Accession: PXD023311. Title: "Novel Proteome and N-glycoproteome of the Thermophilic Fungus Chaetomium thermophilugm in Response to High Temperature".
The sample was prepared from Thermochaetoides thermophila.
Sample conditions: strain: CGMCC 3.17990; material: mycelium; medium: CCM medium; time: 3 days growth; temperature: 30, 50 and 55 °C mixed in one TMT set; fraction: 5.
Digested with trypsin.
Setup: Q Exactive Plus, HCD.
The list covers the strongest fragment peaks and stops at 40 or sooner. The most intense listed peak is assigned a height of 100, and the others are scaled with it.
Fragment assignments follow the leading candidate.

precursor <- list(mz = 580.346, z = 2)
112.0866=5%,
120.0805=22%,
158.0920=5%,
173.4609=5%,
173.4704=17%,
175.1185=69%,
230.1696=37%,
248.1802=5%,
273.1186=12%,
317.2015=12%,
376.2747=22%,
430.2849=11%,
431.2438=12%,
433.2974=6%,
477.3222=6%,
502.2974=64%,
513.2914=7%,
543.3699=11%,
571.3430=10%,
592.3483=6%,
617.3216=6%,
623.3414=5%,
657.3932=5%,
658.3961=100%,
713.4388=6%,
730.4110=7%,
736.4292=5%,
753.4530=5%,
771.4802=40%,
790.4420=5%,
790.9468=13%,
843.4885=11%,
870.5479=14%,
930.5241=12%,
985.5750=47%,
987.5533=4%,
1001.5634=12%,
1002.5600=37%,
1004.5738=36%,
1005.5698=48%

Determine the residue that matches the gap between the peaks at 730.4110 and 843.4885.
Peak-to-peak difference 113.0775; matches leucine or isoleucine (L/I), residue mass 113.0841.

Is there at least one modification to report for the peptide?
Yes, it bears a TMT 6/10/11-plex tag on the N-terminus.

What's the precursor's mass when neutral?
Neutral mass = 2 × (m/z − 1.00728) = 1158.677 Da.

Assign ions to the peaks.
y1 (175.1185), y4 (502.2974), y5 (617.3216), y6 (730.4110), y7 (843.4885), b1 (317.2015), b2 (430.2849), b3 (543.3699), b4 (658.3961), b5 (771.4802), b6 (870.5479), b7 (985.5750), y1-NH3 (158.0920), y2-NH3 (273.1186), precursor-H2O^2 (571.3430), imm. R-NH3 (112.0866), whole tag (230.1696)

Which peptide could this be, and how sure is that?
(tmt)-SLLDLVDR
P(correct): 99%

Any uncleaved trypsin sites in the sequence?
There are none.

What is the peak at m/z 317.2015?
The peak at m/z 317.2015 is b1: the first residue (S), charge 1+.